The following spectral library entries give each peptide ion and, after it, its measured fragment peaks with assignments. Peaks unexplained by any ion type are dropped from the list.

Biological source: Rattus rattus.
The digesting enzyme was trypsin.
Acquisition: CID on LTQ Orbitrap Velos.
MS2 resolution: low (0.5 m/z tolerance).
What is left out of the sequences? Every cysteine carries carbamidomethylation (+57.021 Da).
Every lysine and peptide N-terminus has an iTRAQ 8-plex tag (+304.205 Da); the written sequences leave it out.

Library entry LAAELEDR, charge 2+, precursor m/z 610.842
- 175.1 (0.12) y1
- 273.2 (0.04) y2-NH3
- 290.2 (0.36) y2
- 390.5 (0.09) a1
- 418.4 (0.57) b1
- 489.4 (0.24) b2
- 490.5 (0.05) b2 isotope
- 532.3 (0.32) y4
- 533.3 (0.08) y4 isotope
- 560.4 (0.19) b3
- 561.4 (0.04) b3 isotope
- 643.5 (0.06) y5-H2O
- 661.4 (0.18) y5
- 662.4 (0.04) y5 isotope
- 689.5 (0.31) b4
- 690.6 (0.09) b4 isotope
- 732.4 (0.38) y6
- 733.4 (0.10) y6 isotope
- 802.7 (0.18) b5
- 803.5 (1.00) y7
- 804.5 (0.38) y7 isotope
- 931.6 (0.36) b6
- 932.6 (0.17) b6 isotope
- 1046.7 (0.29) b7
- 1047.7 (0.13) b7 isotope
Assignment confidence: 99%

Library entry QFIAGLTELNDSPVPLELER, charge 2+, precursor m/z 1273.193
- 433.4 (0.19) b1
- 552.3 (0.08) a2
- 580.4 (0.21) b2
- 665.4 (0.06) a3
- 693.5 (0.23) b3
- 694.4 (0.06) b3 isotope
- 739.4 (0.05) y6-NH3
- 756.5 (0.31) y6
- 757.6 (0.10) y6 isotope
- 764.6 (0.18) b4
- 765.5 (0.04) b4 isotope
- 821.6 (0.13) b5
- 822.6 (0.04) b5 isotope
- 906.7 (0.05) a6
- 934.6 (0.17) b6
- 952.7 (0.19) y8
- 953.7 (0.07) y8 isotope
- 1017.7 (0.05) b7-H2O
- 1021.7 (0.06) y9-H2O
- 1035.7 (0.04) b7
- 1039.6 (1.00) y9
- 1040.7 (0.55) y9 isotope
- 1146.8 (0.05) b8-H2O
- 1154.7 (0.06) y10
- 1164.7 (0.14) b8
- 1165.7 (0.06) b8 isotope
- 1277.7 (0.07) b9
- 1381.7 (0.15) y12
- 1382.7 (0.12) y12 isotope
- 1391.8 (0.05) b10
- 1392.7 (0.04) b10 isotope
- 1489.8 (0.07) b11-NH3
- 1506.8 (0.52) b11
- 1507.8 (0.35) b11 isotope
- 1510.8 (0.09) y13
- 1511.7 (0.04) y13 isotope
- 1575.8 (0.04) b12-H2O
- 1593.8 (0.09) b12 or y14-H2O
- 1611.8 (0.22) y14
- 1612.8 (0.22) y14 isotope
- 1725.0 (0.06) y15
- 1726.0 (0.08) y15 isotope
- 1781.9 (0.30) y16
- 1783.0 (0.23) y16 isotope
- 1790.0 (0.15) b14
- 1791.0 (0.16) b14 isotope
- 1853.0 (0.28) y17
- 1854.0 (0.19) y17 isotope
Assignment confidence: 99%